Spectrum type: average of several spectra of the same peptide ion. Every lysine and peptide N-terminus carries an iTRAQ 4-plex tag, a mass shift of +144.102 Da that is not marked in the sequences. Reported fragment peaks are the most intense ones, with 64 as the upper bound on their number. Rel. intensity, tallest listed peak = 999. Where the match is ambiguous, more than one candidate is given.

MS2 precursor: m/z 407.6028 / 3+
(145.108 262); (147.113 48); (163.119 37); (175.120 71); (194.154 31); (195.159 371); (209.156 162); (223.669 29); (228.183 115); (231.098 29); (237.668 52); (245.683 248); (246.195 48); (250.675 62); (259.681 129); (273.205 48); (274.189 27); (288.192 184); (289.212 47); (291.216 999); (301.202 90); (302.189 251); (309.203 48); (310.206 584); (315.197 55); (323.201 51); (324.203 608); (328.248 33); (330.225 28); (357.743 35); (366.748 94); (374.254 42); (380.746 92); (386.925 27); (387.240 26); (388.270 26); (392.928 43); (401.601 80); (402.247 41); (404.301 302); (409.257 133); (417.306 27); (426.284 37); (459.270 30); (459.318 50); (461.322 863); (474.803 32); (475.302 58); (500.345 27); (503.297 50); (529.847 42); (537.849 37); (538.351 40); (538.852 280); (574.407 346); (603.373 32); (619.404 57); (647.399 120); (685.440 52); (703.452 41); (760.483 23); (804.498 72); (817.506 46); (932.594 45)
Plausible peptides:
1. KTELGLK - 99%
Modified residues: only the fixed ones | Elemental formula: C47[13C]9H101N12[15N]3O14 | Monoisotopic mass: 1219.7865 Da | Bonds covered: 6 of 6 | Source protein: Adenylate kinase 1 (AK1, Q8IJV6) | Location: 70-76 | Taxon: Plasmodium falciparum | Order taken from the database: none
Fragment matches:
y1	291.216
y3	461.322
b3(2+)	324.203
y4	574.407
y2	404.301
cleaved tag	145.108
b1(2+)	209.156
b5(2+)	409.257
b2(2+)	259.681
b3	647.399
b4(2+)	380.746
precursor-18(3+)	401.601
y6	804.498
b2-18(2+)	250.675
a3	619.404
b3-18(2+)	315.197
y5-18	685.440
y1-18	273.205
b5	817.506
y5	703.452
int TE	231.098
b2-18	500.345
b1	417.306
y1-17	274.189
b4	760.483

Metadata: The sample derives from Plasmodium falciparum. Fragmentation by HCD.